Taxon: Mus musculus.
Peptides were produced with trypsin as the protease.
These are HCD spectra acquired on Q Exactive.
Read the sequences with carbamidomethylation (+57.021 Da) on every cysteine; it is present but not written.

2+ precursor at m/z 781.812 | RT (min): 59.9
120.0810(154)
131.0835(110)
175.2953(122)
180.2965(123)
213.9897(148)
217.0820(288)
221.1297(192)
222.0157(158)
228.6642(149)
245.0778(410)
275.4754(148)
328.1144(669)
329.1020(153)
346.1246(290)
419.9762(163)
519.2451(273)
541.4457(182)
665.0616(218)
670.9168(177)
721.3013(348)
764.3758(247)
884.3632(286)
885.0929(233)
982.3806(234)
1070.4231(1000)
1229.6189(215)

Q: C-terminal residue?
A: Lysine, K.

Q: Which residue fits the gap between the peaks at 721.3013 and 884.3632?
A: Gap 163.0619: tyrosine (Y), residue mass 163.0633.

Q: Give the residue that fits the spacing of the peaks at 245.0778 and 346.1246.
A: Here the gap is 101.0468, a match for threonine (T) with its residue mass of 101.0477.

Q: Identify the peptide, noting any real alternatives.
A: DETFGEYSDNEEK (99%)

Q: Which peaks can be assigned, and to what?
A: y9 (1070.4231), b3-H2O (328.1144), b2 (245.0778), y6 (721.3013), b3 (346.1246), a2 (217.0820), y7 (884.3632), y4 (519.2451), immonium F (120.0810)

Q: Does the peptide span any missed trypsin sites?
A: Zero.

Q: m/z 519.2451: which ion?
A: At m/z 519.2451 the ion is y4, which denotes the last 4 residues (NEEK), charge 1+.

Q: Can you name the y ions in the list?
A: y4, y6, y7 and y9.